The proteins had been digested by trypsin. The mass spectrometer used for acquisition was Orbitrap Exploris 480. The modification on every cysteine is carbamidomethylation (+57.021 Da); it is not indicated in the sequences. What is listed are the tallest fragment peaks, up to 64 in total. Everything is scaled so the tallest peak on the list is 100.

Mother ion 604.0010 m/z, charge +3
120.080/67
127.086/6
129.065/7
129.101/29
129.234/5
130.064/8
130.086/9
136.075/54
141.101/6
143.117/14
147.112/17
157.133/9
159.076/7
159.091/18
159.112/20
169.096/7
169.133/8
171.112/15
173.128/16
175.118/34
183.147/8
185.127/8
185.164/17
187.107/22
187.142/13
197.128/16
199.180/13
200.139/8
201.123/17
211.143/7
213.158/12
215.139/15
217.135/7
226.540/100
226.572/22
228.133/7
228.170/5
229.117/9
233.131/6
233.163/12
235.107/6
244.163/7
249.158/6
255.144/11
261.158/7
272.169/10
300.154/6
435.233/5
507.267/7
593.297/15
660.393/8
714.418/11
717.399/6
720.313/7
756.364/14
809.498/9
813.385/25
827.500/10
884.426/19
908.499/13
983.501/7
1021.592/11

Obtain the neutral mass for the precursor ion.
With 1.00728 as the proton mass, (m/z − 1.00728) × 3 = 1808.981 Da.

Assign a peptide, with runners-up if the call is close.
  EFKPLVLVAGYSAYPR (prob. 99%)

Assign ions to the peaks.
{"y1": 175.12, "y2": 272.17, "y3": 435.23, "y5": 593.30, "y6": 756.36, "y7": 813.39, "y8": 884.43, "y9": 983.50, "b6": 714.42, "b7": 827.50, "y2-NH3": 255.14, "b7-H2O": 809.50, "internal VAG": 228.13, "imm(F)": 120.08, "imm(Y)": 136.08}

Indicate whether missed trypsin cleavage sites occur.
None present.